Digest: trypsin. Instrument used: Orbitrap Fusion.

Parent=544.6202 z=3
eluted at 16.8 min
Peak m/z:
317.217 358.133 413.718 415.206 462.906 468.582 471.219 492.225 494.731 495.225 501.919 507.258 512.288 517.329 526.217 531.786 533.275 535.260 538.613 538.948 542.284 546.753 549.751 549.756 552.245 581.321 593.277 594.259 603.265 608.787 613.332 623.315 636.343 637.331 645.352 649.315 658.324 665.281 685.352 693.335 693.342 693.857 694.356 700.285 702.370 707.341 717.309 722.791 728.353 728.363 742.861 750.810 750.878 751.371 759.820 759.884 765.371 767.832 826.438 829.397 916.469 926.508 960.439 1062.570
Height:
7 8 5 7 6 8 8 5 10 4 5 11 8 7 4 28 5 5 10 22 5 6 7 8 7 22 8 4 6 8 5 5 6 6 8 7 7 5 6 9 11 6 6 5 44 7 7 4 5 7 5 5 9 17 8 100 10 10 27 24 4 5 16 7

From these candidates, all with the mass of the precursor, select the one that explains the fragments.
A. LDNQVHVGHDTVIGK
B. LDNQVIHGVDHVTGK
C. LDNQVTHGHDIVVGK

The answer is A. Matched ions (b and y): 14 for A, 7 for B and 7 for C.

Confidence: 99%
Identified fragments:
mz,ion
317.217,y(3)
517.329,y(5)
826.438,y(8)
413.718,y(8)^2
1062.570,y(10)
531.786,y(10)^2
581.321,y(11)^2
645.352,y(12)^2
702.370,y(13)^2
468.582,y(13)^3
759.884,y(14)^2
471.219,b(4)
707.341,b(6)
608.787,b(11)^2
658.324,b(12)^2
636.343,y(12)-H2O^2
693.857,y(13)-NH3^2
750.878,y(14)-H2O^2
751.371,y(14)-NH3^2
549.751,b(10)-NH3^2
649.315,b(12)-H2O^2
538.613,p-H2O^3
538.948,p-NH3^3
358.133,internal-DNQ
694.356,y(13)-NH3^2 13C